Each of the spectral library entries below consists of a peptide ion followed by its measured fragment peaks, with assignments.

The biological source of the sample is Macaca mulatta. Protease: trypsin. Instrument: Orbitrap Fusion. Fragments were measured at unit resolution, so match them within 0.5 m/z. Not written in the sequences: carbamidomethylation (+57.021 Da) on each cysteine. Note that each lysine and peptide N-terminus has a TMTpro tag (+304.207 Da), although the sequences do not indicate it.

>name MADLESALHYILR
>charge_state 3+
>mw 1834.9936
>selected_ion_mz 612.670
#Peak m/z, Relative, Ion
351.2, 142, y(5)++
394.2, 494, 
401.3, 188, y(3)+
432.8, 126, 
436.2, 64, b(1)+
443.2, 70, y(7)++
451.3, 63, 
467.3, 370, b(6)-H2O++
467.8, 84, 
476.3, 79, b(6)++
486.8, 361, y(8)++
487.4, 149, 
502.7, 259, b(7)-H2O++
503.3, 43, 
551.2, 57, 
564.4, 638, y(4)+
565.4, 79, y(4)+ M+1
566.3, 45, 
568.5, 49, b(8)++
580.4, 63, 
594.2, 81, 
595.1, 101, 
596.6, 96, 
597.3, 48, 
600.7, 68, 
606.7, 181, prec-H2O+++
607.1, 45, 
622.3, 630, b(3)+
622.8, 77, 
623.4, 122, 
627.9, 56, b(9)-H2O++
633.5, 82, 
636.9, 317, b(9)++
637.4, 98, 
661.4, 67, 
668.9, 45, 
701.5, 999, y(5)+
702.5, 337, y(5)+ M+1
718.4, 172, b(10)++
718.9, 106, 
735.4, 376, b(4)+
736.5, 69, b(4)+ M+1
774.9, 113, b(11)++
775.5, 129, 
814.5, 333, y(6)+
815.5, 139, y(6)+ M+1
831.5, 136, b(12)++
832.1, 63, 
838.0, 139, 
840.0, 148, 
840.5, 130, 
841.4, 117, 
864.5, 244, b(5)+
865.5, 59, b(5)+ M+1
885.6, 136, y(7)+
886.5, 56, y(7)+ M+1
933.6, 104, 
951.5, 48, b(6)+
972.6, 208, y(8)+
973.7, 99, y(8)+ M+1
1022.6, 187, b(7)+
1023.5, 51, b(7)+ M+1
1135.6, 179, b(8)+
1136.7, 89, b(8)+ M+1
How sure: 99%

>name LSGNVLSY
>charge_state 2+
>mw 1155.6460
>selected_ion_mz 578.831
#Peak m/z, Relative, Ion
182.1, 16, y(1)+
269.1, 124, y(2)+
270.1, 12, 
382.2, 84, y(3)+
388.2, 40, 
418.3, 23, b(1)+
444.2, 14, 
444.8, 191, 
445.3, 43, 
474.3, 14, 
479.3, 35, 
479.8, 28, 
481.3, 11, 
487.9, 58, 
488.3, 999, b(2)-NH3+ or b(7)++
488.9, 217, 
489.6, 10, 
560.9, 105, 
561.3, 40, 
569.5, 33, 
569.9, 238, prec-H2O++
570.4, 62, 
676.4, 37, b(4)+
739.4, 23, y(7)+
775.5, 214, b(5)+
776.5, 45, b(5)+ M+1
887.6, 19, 
888.6, 443, b(6)+
889.1, 17, 
889.6, 102, 
890.4, 11, 
904.5, 17, 
957.6, 14, b(7)-H2O+
975.6, 46, b(7)+
976.6, 12, b(7)+ M+1
How sure: 99%